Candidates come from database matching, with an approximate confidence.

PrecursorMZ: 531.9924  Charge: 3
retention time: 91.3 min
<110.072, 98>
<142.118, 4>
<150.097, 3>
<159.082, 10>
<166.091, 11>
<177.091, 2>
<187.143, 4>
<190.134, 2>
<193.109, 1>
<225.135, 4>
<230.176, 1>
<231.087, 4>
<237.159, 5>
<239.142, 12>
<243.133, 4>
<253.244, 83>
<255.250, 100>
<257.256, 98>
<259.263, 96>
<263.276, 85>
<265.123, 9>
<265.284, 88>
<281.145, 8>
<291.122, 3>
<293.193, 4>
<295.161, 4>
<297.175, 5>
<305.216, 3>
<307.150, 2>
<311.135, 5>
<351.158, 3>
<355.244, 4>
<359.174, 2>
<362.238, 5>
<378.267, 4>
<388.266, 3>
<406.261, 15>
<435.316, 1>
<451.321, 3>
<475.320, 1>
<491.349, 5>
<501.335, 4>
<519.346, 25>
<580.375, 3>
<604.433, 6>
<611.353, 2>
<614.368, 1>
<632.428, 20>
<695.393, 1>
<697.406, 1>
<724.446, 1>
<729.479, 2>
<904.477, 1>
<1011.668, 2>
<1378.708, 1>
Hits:
1. (+304.21)-TLLHTLC(+57.02)K(+304.21) (firm)
Modified residues: a TMTpro tag on the N-terminus, carbamidomethylation on C7 and a TMTpro tag on K8; Formula: C59[13C]14H126N14[15N]4O18S; Calculated mass: 1592.9569 Da; Mass error: -1.0 ppm; Share of listed intensity explained: 21%; Bonds covered: 6 of 7; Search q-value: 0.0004; Observed mass: 1592.955 Da; Residues whose order the peaks leave open: H4-T5
Labelled peaks: y1 = 451.321, y2 = 611.353, y3 = 724.446, b1 = 406.261, b2 = 519.346, b3 = 632.428, b2-H2O = 501.335, a1 = 378.267, a2 = 491.349, a3 = 604.433, Imm-H = 110.072, cleaved tag = 305.216

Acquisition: The origin of the sample is Cricetulus griseus. Conditions of this sample: run type: fraction series; strain: CHO-K1 GS; material: cells; extract: tryptic peptides, high pH reversed-phase fraction; fraction: fraction 4. Cleaved with trypsin. Mass spectrometer used: timsTOF Pro.